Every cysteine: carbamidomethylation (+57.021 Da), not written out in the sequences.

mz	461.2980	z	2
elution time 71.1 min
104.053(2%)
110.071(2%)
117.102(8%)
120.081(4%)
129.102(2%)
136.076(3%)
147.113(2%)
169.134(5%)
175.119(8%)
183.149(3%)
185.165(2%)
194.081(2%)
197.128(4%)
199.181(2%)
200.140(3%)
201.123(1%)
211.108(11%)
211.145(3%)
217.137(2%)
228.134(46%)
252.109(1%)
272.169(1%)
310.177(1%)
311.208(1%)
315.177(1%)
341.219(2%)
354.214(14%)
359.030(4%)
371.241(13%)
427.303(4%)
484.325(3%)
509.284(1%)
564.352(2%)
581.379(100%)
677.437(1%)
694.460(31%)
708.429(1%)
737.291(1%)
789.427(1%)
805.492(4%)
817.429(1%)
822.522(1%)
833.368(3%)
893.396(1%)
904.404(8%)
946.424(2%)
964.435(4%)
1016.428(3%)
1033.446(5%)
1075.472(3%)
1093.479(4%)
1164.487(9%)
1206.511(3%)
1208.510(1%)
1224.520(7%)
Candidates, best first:
1. VQIPIPVR - 0.99
Formula: C43H76N12O10; Calculated monoisotopic mass: 920.5807 Da; Precursor mass error: +0.8 ppm; Bond coverage: 6 of 7; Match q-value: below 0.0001; Neutral mass: 920.581 Da
Identified fragments: 175.119 y1, 371.241 y3, 484.325 y4, 581.379 y5, 694.460 y6, 822.522 y7, 228.134 b2, 341.219 b3, 354.214 y3-NH3, 564.352 y5-NH3, 677.437 y6-NH3, 805.492 y7-NH3, 211.108 b2-NH3, 200.140 a2, 169.134 internal PV-CO, 183.149 internal IP-CO, 197.128 internal PV, 211.145 internal IP

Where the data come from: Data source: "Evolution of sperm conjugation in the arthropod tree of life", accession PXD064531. Sample conditions: organism: Cuerna striata; material: spermatostyles (pooled from several males); extract: SDS-PAGE gel slice, in-gel tryptic digest; fraction: gel slice 3. The digesting enzyme was trypsin. Instrument = Orbitrap Fusion Lumos.